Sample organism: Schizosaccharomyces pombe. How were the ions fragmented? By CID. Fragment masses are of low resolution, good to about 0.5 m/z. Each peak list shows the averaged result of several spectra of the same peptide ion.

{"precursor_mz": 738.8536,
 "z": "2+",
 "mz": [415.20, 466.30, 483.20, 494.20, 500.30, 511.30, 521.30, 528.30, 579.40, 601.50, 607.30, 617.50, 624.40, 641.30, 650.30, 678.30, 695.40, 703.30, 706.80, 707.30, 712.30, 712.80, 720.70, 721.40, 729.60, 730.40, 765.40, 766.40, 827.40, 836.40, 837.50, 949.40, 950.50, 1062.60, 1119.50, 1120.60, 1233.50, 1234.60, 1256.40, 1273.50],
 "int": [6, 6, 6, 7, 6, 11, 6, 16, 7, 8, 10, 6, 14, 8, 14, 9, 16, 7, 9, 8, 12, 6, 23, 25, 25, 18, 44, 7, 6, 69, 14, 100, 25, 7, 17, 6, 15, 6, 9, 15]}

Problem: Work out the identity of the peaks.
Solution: b4 = 415.20, y9-H2O^2 = 466.30, a5 = 500.30, b5-NH3 = 511.30, y5 = 521.30, b5 = 528.30, y12^2 = 617.50, b6-NH3 = 624.40, b6 = 641.30, y6 = 650.30, b7 = 712.30, y7 = 765.40, y7 13C = 766.40, b8 = 827.40, y8 = 836.40, y8 13C = 837.50, y9 = 949.40, y9 13C = 950.50, y10 = 1062.60, y11 = 1119.50, y11 13C = 1120.60, y12 = 1233.50, y12 13C = 1234.60, b12 = 1273.50

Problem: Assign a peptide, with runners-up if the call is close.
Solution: NENGILADEM[Oxidation]GLGK
Confidence: 99%